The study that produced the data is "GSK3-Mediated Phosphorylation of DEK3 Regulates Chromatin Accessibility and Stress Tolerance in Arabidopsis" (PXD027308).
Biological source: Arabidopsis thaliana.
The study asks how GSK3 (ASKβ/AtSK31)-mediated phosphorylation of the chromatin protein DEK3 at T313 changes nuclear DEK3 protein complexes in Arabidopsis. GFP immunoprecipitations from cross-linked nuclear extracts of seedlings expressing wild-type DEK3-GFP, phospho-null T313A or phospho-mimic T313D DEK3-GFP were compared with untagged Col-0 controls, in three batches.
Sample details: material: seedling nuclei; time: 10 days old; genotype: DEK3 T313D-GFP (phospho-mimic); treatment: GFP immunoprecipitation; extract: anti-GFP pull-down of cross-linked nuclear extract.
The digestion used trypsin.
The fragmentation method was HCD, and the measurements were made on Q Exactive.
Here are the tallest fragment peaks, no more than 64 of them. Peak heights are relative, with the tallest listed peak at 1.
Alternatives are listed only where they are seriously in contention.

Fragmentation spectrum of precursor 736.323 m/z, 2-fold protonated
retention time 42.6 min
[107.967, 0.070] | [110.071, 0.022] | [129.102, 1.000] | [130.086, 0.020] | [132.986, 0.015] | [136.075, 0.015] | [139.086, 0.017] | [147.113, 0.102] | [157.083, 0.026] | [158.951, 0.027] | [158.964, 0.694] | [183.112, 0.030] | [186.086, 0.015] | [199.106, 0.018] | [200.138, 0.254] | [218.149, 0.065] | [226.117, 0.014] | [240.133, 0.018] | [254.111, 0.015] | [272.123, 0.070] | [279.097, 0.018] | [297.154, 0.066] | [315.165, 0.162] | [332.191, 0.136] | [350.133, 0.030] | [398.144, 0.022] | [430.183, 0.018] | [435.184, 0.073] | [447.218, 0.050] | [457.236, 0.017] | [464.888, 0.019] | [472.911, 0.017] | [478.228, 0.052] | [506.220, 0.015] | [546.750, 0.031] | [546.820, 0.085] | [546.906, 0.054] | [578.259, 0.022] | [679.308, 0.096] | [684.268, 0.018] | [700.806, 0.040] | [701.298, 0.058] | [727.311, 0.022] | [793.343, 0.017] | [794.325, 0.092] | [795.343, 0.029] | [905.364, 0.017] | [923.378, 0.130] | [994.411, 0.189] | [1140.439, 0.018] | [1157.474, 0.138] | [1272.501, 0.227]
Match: AKDYAEDTMDNAK - 0.99
PTMs: none
Elemental formula: C60H94N16O25S
Calculated monoisotopic mass: 1470.6297 Da
Bonds covered: 12 of 12
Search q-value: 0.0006
Neutral mass: 1470.631 Da
Stretches of unproven order: none
Peak annotations:
[107.967, 0.070] [?] | [110.071, 0.022] [?] | [129.102, 1.000] [y1-H2O] | [130.086, 0.020] [y1-NH3] | [132.986, 0.015] [?] | [136.075, 0.015] [Y immonium] | [139.086, 0.017] [?] | [147.113, 0.102] [y1] | [157.083, 0.026] [?] | [158.951, 0.027] [?] | [158.964, 0.694] [?] | [183.112, 0.030] [b2-NH3] | [186.086, 0.015] [internal-NA] | [199.106, 0.018] [?] | [200.138, 0.254] [b2] | [218.149, 0.065] [y2] | [226.117, 0.014] [?] | [240.133, 0.018] [?] | [254.111, 0.015] [?] | [272.123, 0.070] [?] | [279.097, 0.018] [internal-DY] | [297.154, 0.066] [b3-H2O] | [315.165, 0.162] [b3] | [332.191, 0.136] [y3] | [350.133, 0.030] [internal-DYA] | [398.144, 0.022] [?] | [430.183, 0.018] [?] | [435.184, 0.073] [?] | [447.218, 0.050] [y4] | [457.236, 0.017] [?] | [464.888, 0.019] [?] | [472.911, 0.017] [?] | [478.228, 0.052] [b4] | [506.220, 0.015] [?] | [546.750, 0.031] [?] | [546.820, 0.085] [?] | [546.906, 0.054] [?] | [578.259, 0.022] [y5] | [679.308, 0.096] [y6] | [684.268, 0.018] [?] | [700.806, 0.040] [y12 2+] | [701.298, 0.058] [?] | [727.311, 0.022] [parent-H2O 2+] | [793.343, 0.017] [?] | [794.325, 0.092] [y7] | [795.343, 0.029] [?] | [905.364, 0.017] [y8-H2O] | [923.378, 0.130] [y8] | [994.411, 0.189] [y9] | [1140.439, 0.018] [b10] | [1157.474, 0.138] [y10] | [1272.501, 0.227] [y11]